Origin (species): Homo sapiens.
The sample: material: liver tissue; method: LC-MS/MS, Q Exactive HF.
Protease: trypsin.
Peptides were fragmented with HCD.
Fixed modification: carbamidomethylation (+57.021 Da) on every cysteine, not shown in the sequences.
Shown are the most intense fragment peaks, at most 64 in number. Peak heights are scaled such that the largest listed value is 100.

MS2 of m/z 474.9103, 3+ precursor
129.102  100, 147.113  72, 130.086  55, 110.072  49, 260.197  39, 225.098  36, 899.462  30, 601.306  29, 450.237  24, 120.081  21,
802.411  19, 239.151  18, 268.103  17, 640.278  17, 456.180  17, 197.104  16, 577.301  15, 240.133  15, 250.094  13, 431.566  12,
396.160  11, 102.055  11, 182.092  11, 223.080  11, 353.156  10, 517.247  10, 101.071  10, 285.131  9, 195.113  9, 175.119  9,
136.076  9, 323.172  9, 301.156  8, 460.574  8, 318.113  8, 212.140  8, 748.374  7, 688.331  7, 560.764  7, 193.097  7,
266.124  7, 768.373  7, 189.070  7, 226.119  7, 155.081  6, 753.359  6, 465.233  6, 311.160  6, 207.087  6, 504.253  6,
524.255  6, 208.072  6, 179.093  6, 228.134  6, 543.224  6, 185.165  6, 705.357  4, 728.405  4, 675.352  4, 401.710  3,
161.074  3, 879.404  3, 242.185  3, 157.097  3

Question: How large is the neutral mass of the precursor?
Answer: 1421.709 Da, the result of (m/z minus 1.00728) times 3.

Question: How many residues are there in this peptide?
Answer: Number of residues: 12.

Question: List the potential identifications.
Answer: [Carbamyl]-SHQKPPQGMEIK [99%]

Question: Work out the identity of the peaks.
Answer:
m/z 101.071: imm Q
m/z 102.055: imm E
m/z 110.072: imm H
m/z 129.102: y1-H2O
m/z 130.086: y1-NH3
m/z 147.113: y1
m/z 161.074: int GM-CO
m/z 189.070: int GM
m/z 195.113: int PP
m/z 226.119: int PQ
m/z 242.185: y2-H2O
m/z 250.094: b2-H2O
m/z 260.197: y2
m/z 266.124: int HQ
m/z 268.103: b2
m/z 311.160: b5^2
m/z 318.113: int GME
m/z 323.172: int PPQ
m/z 396.160: b3
m/z 401.710: y7^2
m/z 431.566: y11^3
m/z 450.237: y8^2
m/z 524.255: b4
m/z 543.224: int PQGME
m/z 577.301: y5
m/z 640.278: int PPQGME
m/z 688.331: y6-NH3
m/z 705.357: y6
m/z 802.411: y7
m/z 899.462: y8